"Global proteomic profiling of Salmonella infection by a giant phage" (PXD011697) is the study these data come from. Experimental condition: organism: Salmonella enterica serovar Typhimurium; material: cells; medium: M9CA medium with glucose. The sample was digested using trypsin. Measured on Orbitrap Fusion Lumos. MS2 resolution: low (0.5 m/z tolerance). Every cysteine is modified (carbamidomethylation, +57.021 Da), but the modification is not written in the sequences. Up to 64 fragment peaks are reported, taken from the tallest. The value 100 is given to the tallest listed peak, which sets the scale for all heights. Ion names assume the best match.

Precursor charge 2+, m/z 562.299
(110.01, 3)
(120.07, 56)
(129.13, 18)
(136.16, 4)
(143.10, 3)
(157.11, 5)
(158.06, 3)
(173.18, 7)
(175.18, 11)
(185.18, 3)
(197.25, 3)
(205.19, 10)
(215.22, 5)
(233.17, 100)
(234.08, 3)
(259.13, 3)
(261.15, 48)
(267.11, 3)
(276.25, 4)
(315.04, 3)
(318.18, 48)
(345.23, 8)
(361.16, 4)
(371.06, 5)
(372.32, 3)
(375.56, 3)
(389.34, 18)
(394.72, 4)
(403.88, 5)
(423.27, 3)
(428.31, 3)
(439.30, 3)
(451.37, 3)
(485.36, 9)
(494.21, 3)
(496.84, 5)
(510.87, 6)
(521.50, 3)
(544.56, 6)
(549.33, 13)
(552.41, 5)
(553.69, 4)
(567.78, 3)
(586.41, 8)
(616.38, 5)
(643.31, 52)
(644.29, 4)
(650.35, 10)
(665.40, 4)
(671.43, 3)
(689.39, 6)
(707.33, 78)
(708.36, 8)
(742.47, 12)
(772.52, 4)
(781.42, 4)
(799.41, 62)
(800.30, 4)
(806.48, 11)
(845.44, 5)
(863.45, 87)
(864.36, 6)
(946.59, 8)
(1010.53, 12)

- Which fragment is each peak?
  175.18 = y1 | 345.23 = y3 | 549.33 = y5 | 650.35 = y6 | 707.33 = y7 | 806.48 = y8 | 863.45 = y9 | 1010.53 = y10 | 261.15 = b2 | 318.18 = b3 | 157.11 = y1-H2O | 689.39 = y7-H2O | 845.44 = y9-H2O | 233.17 = a2 | 389.34 = a4 | 120.07 = F immonium | 708.36 = y7 13C | 864.36 = y9 13C

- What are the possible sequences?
  LFGVGTGM[Oxidation]GLR
Confidence in the match: firm, 99%
Alternatives: none found

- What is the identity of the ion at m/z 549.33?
  m/z 549.33 is y5: the last 5 residues (GMGLR), charge 1+.

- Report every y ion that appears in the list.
  y1, y3, y5, y6, y7, y8, y9 and y10.

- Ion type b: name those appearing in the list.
  b2 and b3.